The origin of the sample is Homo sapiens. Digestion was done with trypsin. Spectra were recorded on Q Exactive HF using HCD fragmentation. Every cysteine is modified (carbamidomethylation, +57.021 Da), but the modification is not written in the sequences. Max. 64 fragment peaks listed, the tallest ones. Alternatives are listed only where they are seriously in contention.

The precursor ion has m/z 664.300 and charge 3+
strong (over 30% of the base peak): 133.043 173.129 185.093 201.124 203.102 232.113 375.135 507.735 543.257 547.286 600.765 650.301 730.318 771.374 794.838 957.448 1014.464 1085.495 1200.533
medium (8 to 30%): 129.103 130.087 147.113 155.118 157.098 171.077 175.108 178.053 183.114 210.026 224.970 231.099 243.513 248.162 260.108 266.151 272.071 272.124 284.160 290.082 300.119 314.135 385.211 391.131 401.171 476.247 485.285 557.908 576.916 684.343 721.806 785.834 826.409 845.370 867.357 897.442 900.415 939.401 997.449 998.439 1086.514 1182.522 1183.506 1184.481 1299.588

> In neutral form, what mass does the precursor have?
1989.878 Da, where the mass equals 3 times (m/z − 1.00728).

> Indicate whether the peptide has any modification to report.
Negative.

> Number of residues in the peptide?
19 residues.

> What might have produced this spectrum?
LSTTECVDAGGESHANNTK (prob. 99%)

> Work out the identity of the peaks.
y1-H2O (129.103) | y1-NH3 (130.087) | immonium C(cam) (133.043) | y1 (147.113) | a2 (173.129) | internal TT-CO (175.108) | b2-H2O (183.114) | internal TT-H2O (185.093) | b2 (201.124) | internal TT (203.102) | internal TE (231.099) | internal CV-CO (232.113) | y2 (248.162) | internal CV (260.108) | internal EC-H2O (272.071) | b3-H2O (284.160) | internal EC (290.082) | internal CVD (375.135) | b4-H2O (385.211) | internal TEC (391.131) | y4 (476.247) | y10(2+) (507.735) | y11(2+) (543.257) | y5 (547.286) | y12(2+) (600.765) | y13(2+) (650.301) | y6 (684.343) | y14-NH3(2+) (721.806) | y14(2+) (730.318) | y7 (771.374) | y15-H2O(2+) (785.834) | y15(2+) (794.838) | y16(2+) (845.370) | y8 (900.415) | y18(2+) (939.401) | y9 (957.448) | y10-NH3 (997.449) | y10 (1014.464) | y11 (1085.495) | y12-H2O (1182.522) | y12-NH3 (1183.506) | y12 (1200.533) | y13 (1299.588)

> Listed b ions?
b2.

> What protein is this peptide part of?
Peroxidasin homolog (PXDN, Q92626), residues 1410 to 1428.

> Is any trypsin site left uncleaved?
No.